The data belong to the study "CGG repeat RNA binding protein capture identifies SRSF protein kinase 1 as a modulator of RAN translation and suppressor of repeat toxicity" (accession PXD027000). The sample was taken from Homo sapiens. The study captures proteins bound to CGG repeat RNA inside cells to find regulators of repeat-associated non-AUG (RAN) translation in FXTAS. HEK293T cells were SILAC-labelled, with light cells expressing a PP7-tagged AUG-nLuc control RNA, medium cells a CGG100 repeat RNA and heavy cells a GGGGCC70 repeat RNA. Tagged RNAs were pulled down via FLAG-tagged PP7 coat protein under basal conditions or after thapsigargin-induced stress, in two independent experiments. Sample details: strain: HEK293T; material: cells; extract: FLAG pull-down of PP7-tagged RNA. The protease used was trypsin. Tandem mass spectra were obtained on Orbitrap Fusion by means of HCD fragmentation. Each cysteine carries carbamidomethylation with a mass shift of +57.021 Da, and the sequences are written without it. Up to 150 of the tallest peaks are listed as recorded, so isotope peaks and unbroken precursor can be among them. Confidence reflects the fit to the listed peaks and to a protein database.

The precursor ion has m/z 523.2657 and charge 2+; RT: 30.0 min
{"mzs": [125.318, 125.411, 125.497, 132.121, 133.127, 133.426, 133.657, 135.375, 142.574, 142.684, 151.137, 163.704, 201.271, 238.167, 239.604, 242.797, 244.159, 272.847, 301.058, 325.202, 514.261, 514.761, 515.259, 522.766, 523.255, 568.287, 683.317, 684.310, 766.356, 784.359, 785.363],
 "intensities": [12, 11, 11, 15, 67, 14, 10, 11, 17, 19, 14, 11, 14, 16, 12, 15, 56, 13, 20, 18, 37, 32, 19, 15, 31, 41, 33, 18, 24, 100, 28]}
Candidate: EK(+4.03)TDGGESSK(+4.03)
Confidence in the match: 0.99
Formula: C40H60[2H]8N12O20
Protein: Probable ATP-dependent RNA helicase DDX46 (DDX46, Q7L014)
Neutral mass: 1044.517 Da
Residues the ladder does not order: E1-K2, G5-E7
Ions assigned: 133.13 y1-H2O, 151.14 y1, 238.17 y2, 244.16 b2-H2O, 325.20 y3, 514.26 precursor-H2O++, 514.76 precursor-H2O++ isotope, 515.26 precursor-H2O++ 2nd isotope, 568.29 y6, 683.32 y7, 766.36 y8-H2O, 784.36 y8, 785.36 y8 isotope